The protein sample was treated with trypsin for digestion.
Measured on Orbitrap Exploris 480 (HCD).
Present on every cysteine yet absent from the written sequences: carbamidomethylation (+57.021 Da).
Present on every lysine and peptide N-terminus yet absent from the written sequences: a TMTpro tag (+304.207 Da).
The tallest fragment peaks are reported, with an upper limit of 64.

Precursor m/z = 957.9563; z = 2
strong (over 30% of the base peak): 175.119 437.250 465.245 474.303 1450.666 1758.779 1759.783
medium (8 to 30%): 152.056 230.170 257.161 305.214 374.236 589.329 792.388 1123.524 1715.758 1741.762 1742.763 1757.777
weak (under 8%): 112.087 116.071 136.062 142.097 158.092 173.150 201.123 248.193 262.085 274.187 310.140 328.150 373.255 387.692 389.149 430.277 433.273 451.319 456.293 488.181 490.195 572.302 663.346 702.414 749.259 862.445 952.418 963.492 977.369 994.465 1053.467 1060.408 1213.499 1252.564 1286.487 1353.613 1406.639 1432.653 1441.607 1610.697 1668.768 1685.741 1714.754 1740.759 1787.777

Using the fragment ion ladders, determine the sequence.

The 2+ precursor ion, m/z 957.9563, has neutral mass 1913.898 Da.

y ladder, read from the C-terminal end, beginning with water plus a proton (19.018):
y1 175.119: +156.101 = R
y2 274.187: +99.068 = V
y3 373.255: +99.068 = V
y4 474.303: +101.048 = T
y5 589.329: +115.026 = D
y6 702.414: +113.085 = L/I
y7 862.445: +160.031 = C(+57.02)
y8 963.492: +101.047 = T
y9 1123.524: +160.032 = C(+57.02)
y10 1252.564: +129.040 = E
y11 1353.613: +101.049 = T
y12 1450.666: +97.053 = P
Delta (MH+ - last y): 464.24 = C(+57.02) with the terminal +304.21

For the b series, read from the N-terminus and start from a proton (1.007):
b1 465.245: +464.238 = C(+57.02) with the terminal +304.21
b3 663.346: +198.101 = perhaps P + T (order unknown)
b4 792.388: +129.042 = E
b5 952.418: +160.030 = C(+57.02)
b6 1053.467: +101.049 = T
b7 1213.499: +160.032 = C(+57.02)
b9 1441.607: +228.108 = perhaps D + L/I, or E + V, or M + P (order unknown)

The spectrum is assigned to CPTECTCLDTVVR, calculated mass 1913.897 Da. The ladders do not distinguish L from I.

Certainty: confident
Explained peaks: 112.087 imm(R-NH3); 158.092 y(1)-NH3; 175.119 y(1); 201.123 int. TV; 257.161 y(2)-NH3; 262.085 int. CT; 274.187 y(2); 305.214 whole tag; 310.140 int. PTE-H2O; 328.150 int. PTE; 373.255 y(3); 389.149 int. CLD; 437.250 a(1); 456.293 y(4)-H2O; 465.245 b(1); 474.303 y(4); 488.181 int. PTEC; 490.195 int. TCLD; 572.302 y(5)-NH3; 589.329 y(5); 663.346 b(3); 702.414 y(6); 749.259 int. PTECTC; 792.388 b(4); 862.445 y(7); 952.418 b(5); 963.492 y(8); 1053.467 b(6); 1123.524 y(9); 1213.499 b(7); 1252.564 y(10); 1353.613 y(11); 1432.653 y(12)-H2O; 1441.607 b(9); 1450.666 y(12)